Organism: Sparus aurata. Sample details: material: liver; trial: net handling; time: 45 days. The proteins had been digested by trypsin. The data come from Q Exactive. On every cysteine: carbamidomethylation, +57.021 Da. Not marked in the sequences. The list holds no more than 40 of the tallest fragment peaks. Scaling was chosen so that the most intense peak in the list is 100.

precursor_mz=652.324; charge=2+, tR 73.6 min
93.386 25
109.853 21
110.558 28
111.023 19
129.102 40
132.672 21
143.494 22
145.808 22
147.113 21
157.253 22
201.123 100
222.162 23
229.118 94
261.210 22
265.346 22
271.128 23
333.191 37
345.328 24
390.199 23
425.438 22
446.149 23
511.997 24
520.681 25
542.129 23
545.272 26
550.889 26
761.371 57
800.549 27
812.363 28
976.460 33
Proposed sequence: VEVSQGGQWWK (0.99)
Monoisotopic mass: 1302.6357 Da
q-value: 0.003
Residues the ladder does not order: V1-E2, S4-Q5, G6-W9
Fragment annotation: a2 201.123 | b2 229.118 | y6 761.371 | y1-H2O 129.102 | y2 333.191 | y8 976.460 | y1 147.113